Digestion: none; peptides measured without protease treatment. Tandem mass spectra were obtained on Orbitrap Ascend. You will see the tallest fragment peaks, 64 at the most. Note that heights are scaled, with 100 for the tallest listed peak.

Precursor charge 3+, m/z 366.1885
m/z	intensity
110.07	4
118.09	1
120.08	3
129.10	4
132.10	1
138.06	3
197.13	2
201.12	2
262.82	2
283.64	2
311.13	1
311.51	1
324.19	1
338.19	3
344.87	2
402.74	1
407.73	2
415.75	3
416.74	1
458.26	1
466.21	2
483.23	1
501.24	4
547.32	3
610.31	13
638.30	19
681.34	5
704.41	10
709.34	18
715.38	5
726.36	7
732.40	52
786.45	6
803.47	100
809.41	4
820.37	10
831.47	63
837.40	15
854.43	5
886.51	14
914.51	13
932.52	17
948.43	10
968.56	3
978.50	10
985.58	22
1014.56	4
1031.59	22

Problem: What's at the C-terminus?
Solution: Leucine or isoleucine [L/I].

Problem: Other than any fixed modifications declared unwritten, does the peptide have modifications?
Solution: No reportable modification.

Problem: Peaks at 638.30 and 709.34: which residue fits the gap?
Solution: That is a gap of 71.04, so it matches alanine (A) (residue mass 71.04).

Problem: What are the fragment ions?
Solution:
* 110.07 = imm(H)
* 132.10 = y1
* 483.23 = b8^2+
* 501.24 = b4
* 610.31 = a5
* 638.30 = b5
* 681.34 = a6
* 709.34 = b6
* 820.37 = b7-NH3
* 837.40 = b7
* 948.43 = b8-NH3

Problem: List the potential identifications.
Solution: TRQDHAQQL (prob. 99%)
Likely co-fragmented peptide: RPRHQGVM(+15.99)V [z=3] - y1 118.09, b4 547.32, b6 732.40, b7 831.47, b8 978.50